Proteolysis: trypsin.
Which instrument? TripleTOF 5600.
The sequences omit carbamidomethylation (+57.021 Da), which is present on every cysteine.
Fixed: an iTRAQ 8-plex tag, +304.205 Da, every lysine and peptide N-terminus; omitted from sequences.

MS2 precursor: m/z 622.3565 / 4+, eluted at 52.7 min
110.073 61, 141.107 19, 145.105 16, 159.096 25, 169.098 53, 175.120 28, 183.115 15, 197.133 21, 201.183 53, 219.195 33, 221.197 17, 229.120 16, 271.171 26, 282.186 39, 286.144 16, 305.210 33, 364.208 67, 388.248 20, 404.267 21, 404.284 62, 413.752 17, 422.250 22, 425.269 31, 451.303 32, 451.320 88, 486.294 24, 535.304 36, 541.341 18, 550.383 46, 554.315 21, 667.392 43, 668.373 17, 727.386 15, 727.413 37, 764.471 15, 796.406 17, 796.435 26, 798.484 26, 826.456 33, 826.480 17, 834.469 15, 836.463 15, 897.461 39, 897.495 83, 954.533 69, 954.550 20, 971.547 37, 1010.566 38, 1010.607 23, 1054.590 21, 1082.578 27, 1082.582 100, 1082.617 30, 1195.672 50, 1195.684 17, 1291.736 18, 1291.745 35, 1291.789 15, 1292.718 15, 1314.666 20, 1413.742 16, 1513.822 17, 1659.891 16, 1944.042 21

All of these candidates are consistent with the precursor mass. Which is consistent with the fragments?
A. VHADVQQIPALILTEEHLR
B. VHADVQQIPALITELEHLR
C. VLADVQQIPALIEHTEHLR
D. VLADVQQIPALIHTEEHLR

Result: B, VHADVQQIPALITELEHLR. Matches among the b and y ions: 16 for A, 18 for B, 4 for C and 4 for D.

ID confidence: high
Fragment annotation: 110.073 -> imm H | 169.098 -> PA internal | 175.120 -> y1 | 271.171 -> b2^2 | 364.208 -> b4^2 | 404.284 -> b1 | 425.269 -> y3 | 541.341 -> b2 | 554.315 -> y4 | 667.392 -> y5 | 727.413 -> b4 | 796.435 -> y6 | 798.484 -> a5 | 826.480 -> b5 | 897.495 -> y7 | 954.533 -> b6 | 1010.566 -> y8 | 1082.582 -> b7 | 1195.672 -> b8 | 1291.736 -> y11 | 1292.718 -> b9